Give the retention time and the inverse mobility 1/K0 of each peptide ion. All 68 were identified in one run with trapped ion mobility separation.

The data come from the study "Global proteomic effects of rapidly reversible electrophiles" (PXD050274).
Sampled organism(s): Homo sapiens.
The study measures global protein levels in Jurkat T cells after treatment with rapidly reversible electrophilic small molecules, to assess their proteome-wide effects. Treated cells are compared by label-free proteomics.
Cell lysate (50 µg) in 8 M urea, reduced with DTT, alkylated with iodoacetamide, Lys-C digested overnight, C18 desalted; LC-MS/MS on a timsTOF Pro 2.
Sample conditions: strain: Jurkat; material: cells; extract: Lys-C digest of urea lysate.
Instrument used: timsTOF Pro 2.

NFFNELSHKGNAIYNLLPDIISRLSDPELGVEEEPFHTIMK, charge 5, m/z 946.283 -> 1/K0 1.112, RT 54.1 min
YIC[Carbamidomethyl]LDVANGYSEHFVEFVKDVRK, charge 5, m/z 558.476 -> 1/K0 0.781, RT 41.3 min
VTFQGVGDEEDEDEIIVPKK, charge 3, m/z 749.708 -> 1/K0 0.946, RT 32.3 min
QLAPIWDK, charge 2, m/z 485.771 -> 1/K0 0.818, RT 32.0 min
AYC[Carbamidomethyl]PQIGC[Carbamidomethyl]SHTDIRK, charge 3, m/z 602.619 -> 1/K0 0.839, RT 20.5 min
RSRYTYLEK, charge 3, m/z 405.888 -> 1/K0 0.715, RT 17.2 min
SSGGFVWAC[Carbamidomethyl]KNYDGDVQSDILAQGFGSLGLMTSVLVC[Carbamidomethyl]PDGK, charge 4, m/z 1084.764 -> 1/K0 1.248, RT 54.8 min
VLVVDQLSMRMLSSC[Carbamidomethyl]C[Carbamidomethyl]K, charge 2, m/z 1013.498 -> 1/K0 1.217, RT 39.0 min
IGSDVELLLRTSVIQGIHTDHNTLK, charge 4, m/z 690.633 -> 1/K0 0.915, RT 38.5 min
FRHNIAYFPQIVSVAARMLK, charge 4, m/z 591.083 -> 1/K0 0.910, RT 42.9 min
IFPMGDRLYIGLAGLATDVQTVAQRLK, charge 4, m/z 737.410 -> 1/K0 0.963, RT 54.6 min
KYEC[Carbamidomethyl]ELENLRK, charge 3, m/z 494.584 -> 1/K0 0.763, RT 22.0 min
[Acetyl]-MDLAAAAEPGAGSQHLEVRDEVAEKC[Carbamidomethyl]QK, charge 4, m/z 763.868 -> 1/K0 0.971, RT 31.1 min
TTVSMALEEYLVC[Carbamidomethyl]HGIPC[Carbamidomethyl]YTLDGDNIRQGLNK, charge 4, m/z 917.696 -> 1/K0 1.062, RT 44.9 min
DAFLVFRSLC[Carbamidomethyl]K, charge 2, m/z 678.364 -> 1/K0 0.969, RT 39.3 min
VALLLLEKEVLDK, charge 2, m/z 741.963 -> 1/K0 1.025, RT 41.6 min
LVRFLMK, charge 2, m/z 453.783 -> 1/K0 0.795, RT 28.4 min
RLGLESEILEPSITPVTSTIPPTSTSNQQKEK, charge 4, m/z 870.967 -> 1/K0 1.107, RT 36.4 min
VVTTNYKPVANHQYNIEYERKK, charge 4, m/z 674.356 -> 1/K0 0.902, RT 21.6 min
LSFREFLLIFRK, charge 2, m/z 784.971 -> 1/K0 1.055, RT 44.9 min
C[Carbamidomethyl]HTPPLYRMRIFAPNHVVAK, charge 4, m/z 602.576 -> 1/K0 0.905, RT 28.4 min
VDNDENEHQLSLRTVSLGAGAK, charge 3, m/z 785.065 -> 1/K0 0.976, RT 28.0 min
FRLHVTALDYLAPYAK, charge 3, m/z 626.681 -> 1/K0 0.878, RT 38.8 min
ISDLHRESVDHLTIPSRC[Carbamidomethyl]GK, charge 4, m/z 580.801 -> 1/K0 0.821, RT 23.4 min
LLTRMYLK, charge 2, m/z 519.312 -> 1/K0 0.873, RT 26.8 min
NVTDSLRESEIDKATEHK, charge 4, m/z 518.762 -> 1/K0 0.747, RT 23.5 min
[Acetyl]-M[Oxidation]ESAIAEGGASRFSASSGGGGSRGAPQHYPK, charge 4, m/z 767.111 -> 1/K0 0.996, RT 24.8 min
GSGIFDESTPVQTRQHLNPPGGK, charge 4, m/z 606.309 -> 1/K0 0.884, RT 27.1 min
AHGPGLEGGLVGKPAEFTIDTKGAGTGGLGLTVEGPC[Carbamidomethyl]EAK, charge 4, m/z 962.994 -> 1/K0 1.163, RT 35.8 min
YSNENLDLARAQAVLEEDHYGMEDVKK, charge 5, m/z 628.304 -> 1/K0 0.866, RT 34.9 min
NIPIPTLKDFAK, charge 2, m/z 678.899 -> 1/K0 0.997, RT 37.7 min
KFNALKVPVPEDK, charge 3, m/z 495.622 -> 1/K0 0.790, RT 26.8 min
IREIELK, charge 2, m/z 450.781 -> 1/K0 0.818, RT 22.5 min
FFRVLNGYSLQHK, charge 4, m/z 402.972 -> 1/K0 0.712, RT 30.0 min
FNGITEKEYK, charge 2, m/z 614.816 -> 1/K0 0.910, RT 20.9 min
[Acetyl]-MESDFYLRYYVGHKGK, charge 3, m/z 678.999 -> 1/K0 0.907, RT 34.7 min
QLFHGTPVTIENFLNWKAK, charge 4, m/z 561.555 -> 1/K0 0.869, RT 41.9 min
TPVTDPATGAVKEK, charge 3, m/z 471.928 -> 1/K0 0.789, RT 19.1 min
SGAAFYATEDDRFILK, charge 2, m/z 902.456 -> 1/K0 1.136, RT 34.6 min
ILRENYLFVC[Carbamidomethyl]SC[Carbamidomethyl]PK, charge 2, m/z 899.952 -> 1/K0 1.088, RT 31.8 min
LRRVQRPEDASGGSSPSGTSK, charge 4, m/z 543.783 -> 1/K0 0.758, RT 13.8 min
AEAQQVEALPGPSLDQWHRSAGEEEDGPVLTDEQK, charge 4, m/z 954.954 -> 1/K0 1.045, RT 33.6 min
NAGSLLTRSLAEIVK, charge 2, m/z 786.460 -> 1/K0 1.080, RT 39.7 min
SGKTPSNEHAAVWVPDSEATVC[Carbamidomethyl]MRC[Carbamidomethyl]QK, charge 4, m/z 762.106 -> 1/K0 1.003, RT 26.5 min
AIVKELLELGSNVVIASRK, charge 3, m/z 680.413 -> 1/K0 0.942, RT 43.4 min
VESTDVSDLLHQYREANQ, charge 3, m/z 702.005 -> 1/K0 0.848, RT 33.8 min
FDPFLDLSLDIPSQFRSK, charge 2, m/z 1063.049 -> 1/K0 1.244, RT 48.1 min
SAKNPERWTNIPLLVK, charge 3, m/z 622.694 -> 1/K0 0.897, RT 33.3 min
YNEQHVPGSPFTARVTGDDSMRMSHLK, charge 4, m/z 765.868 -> 1/K0 0.973, RT 27.5 min
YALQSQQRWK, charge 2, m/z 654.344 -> 1/K0 0.931, RT 22.2 min
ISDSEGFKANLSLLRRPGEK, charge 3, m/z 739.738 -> 1/K0 0.952, RT 29.4 min
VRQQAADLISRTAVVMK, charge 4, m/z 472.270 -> 1/K0 0.804, RT 29.2 min
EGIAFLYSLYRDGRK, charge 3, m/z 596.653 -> 1/K0 0.830, RT 37.8 min
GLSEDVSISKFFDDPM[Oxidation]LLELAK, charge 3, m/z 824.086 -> 1/K0 0.935, RT 48.1 min
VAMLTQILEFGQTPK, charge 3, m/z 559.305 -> 1/K0 0.810, RT 46.8 min
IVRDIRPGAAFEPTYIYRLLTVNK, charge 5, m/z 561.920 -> 1/K0 0.848, RT 41.6 min
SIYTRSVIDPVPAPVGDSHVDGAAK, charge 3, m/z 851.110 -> 1/K0 0.965, RT 30.2 min
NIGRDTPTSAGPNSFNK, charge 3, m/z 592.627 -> 1/K0 0.785, RT 21.4 min
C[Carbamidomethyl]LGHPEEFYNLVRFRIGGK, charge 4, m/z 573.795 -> 1/K0 0.795, RT 36.8 min
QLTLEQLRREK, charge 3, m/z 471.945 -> 1/K0 0.716, RT 23.8 min
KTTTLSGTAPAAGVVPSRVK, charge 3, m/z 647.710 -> 1/K0 0.948, RT 23.4 min
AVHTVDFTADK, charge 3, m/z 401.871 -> 1/K0 0.712, RT 22.3 min
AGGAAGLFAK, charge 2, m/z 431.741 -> 1/K0 0.748, RT 26.5 min
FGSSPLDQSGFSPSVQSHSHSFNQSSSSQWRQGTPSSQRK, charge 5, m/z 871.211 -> 1/K0 1.020, RT 27.1 min
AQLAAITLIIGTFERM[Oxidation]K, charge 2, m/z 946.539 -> 1/K0 1.235, RT 50.6 min
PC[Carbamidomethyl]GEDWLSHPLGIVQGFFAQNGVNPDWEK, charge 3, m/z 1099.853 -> 1/K0 1.029, RT 52.5 min
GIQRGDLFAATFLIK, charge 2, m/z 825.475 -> 1/K0 1.083, RT 41.5 min
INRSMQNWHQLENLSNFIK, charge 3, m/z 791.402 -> 1/K0 0.928, RT 37.5 min